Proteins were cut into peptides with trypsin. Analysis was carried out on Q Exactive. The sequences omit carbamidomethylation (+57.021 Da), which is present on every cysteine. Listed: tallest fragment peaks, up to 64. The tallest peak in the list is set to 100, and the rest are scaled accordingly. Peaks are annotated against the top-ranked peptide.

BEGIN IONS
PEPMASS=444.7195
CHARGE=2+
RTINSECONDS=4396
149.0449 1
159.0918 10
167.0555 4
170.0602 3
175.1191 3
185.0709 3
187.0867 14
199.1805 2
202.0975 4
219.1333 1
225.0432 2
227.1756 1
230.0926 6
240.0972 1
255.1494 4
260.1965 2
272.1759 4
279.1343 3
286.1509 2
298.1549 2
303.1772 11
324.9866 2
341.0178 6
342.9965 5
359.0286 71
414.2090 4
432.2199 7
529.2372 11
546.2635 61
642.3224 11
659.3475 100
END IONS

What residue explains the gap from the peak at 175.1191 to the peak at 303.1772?
Difference 128.0581, in line with glutamine (Q) (residue mass 128.0586).

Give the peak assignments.
175.12 (y1) | 303.18 (y2) | 546.26 (y5) | 659.35 (y6) | 230.09 (b1) | 529.24 (b4) | 286.15 (y2-NH3) | 642.32 (y6-NH3) | 202.10 (a1) | 159.09 (W immonium)

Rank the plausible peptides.
(carb)-WIADGQR, very likely, 90%

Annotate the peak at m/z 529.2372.
m/z 529.2372 is labelled b4, which refers to the first 4 residues (WIAD), charge 1+.

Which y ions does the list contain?
y1, y2, y5 and y6.

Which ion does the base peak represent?
Ion: y6. m/z: 659.3475. Corresponds to the last 6 residues (IADGQR), charge 1+.